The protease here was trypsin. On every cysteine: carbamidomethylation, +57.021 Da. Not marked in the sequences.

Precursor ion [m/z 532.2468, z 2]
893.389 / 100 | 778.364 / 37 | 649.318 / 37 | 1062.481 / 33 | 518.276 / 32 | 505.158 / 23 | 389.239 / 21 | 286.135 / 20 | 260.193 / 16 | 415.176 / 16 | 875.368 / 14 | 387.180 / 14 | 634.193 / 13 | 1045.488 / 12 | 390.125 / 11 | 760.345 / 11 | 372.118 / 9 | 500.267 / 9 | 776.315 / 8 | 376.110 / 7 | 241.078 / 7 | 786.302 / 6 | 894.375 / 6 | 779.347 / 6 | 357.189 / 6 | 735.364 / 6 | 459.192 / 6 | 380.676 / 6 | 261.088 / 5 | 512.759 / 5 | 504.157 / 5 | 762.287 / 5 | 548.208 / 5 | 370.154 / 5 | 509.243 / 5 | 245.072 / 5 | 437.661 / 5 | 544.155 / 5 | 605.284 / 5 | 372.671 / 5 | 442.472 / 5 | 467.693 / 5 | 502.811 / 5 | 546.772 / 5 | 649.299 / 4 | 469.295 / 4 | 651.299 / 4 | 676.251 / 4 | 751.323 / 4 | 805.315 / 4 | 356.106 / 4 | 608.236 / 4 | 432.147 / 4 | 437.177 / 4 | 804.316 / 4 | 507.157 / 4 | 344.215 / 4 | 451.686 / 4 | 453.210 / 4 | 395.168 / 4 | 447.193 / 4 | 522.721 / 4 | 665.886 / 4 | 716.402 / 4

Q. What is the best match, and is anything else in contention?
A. GIDEMEEKL
Estimated confidence: near certain, 99%

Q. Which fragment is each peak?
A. 260.193 = y(2) | 261.088 = internal-EM | 286.135 = b(3) | 380.676 = y(6)-18^2 | 387.180 = a(4) | 389.239 = y(3) | 415.176 = b(4) | 447.193 = y(7)^2 | 500.267 = y(4)-18 | 505.158 = internal-DEME | 518.276 = y(4) | 649.318 = y(5) | 760.345 = y(6)-18 | 778.364 = y(6) | 786.302 = b(7)-18 | 804.316 = b(7) | 875.368 = y(7)-18 | 893.389 = y(7)

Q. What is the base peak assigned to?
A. m/z: 893.389 | Ion: y(7) | Description: the last 7 residues (DEMEEKL), charge 1+

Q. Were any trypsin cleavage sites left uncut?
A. Yes, 1: after K8.

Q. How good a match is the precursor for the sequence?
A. Compared with the calculated m/z (532.2524), the error amounts to -10.6 ppm.

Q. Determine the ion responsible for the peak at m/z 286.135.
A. m/z: 286.135 | Ion: b(3) | Description: the first 3 residues (GID), charge 1+